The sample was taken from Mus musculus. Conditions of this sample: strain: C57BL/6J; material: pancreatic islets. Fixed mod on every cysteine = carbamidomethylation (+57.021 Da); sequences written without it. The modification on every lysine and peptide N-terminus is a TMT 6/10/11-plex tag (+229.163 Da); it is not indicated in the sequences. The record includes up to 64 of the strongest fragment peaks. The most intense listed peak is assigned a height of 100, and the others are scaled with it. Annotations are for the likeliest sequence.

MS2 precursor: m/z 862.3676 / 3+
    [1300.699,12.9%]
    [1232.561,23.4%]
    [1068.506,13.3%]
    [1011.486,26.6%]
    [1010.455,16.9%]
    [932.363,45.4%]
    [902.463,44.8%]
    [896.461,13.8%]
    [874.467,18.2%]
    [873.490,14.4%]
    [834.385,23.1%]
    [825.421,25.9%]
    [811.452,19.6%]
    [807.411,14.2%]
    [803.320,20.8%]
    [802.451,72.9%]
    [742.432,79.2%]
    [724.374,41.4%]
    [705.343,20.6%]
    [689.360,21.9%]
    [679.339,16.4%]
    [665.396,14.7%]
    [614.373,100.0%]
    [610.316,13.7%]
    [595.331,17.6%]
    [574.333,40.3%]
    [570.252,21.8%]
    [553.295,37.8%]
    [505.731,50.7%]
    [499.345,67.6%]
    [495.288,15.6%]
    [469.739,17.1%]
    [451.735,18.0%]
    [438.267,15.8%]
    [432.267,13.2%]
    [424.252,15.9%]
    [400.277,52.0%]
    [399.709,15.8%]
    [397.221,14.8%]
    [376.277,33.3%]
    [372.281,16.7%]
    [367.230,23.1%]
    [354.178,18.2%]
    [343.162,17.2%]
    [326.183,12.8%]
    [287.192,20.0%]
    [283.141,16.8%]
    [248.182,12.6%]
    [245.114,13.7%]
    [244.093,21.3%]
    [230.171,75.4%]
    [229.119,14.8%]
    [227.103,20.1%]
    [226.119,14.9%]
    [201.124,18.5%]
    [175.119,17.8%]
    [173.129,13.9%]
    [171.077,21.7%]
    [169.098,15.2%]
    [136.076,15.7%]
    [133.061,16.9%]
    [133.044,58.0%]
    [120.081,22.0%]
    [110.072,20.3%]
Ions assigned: none made
Proposed peptides: no peptide assigned